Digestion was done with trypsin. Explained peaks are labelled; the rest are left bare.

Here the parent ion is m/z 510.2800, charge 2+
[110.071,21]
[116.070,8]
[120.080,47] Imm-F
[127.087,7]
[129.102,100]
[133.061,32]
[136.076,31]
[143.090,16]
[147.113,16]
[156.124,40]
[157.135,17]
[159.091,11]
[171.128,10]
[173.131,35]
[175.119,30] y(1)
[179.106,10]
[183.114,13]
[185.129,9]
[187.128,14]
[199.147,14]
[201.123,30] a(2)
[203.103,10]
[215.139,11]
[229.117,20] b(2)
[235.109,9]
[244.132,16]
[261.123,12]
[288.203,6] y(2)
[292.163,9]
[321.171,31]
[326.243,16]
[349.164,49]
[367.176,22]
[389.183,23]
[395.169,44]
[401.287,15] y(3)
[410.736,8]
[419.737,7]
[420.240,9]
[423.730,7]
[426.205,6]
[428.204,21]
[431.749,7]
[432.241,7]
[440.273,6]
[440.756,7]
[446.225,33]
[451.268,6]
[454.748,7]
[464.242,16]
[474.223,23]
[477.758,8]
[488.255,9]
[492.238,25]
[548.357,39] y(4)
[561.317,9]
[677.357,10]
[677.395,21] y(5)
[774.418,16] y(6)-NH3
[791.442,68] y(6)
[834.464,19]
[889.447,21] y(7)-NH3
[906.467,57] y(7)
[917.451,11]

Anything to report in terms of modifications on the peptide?
No reportable modification.

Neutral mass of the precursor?
It is 1018.545 Da, since (m/z − 1.00728) × 2 gives that value.

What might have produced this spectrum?
LDNEFLLR, confident, 99%

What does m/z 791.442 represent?
It is y(6) at m/z 791.442: the last 6 residues (NEFLLR), charge 1+.

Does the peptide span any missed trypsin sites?
It has none.